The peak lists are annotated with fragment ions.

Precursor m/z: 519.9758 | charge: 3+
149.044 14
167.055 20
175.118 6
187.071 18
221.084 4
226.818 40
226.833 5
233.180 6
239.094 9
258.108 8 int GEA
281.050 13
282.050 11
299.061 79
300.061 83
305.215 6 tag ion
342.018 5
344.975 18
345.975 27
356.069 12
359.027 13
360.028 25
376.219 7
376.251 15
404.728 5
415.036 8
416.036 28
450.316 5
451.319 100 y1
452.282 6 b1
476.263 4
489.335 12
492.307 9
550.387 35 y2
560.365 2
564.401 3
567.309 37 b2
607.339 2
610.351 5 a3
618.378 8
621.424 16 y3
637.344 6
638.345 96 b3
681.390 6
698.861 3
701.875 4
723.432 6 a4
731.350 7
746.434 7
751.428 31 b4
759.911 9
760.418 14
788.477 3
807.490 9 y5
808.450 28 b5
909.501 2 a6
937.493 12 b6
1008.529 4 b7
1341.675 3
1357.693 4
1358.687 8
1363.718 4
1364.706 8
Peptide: [TMTpro]-FN[Deamidated]AIGEAVK[TMTpro] - firm
Formula: C59[13C]14H118N12[15N]4O20
Intensity explained: 40%
Bond coverage: 8 of 8
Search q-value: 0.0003
Residues the ladder does not order: none

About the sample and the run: Protease used: trypsin. The measurements were made on Orbitrap Fusion Lumos.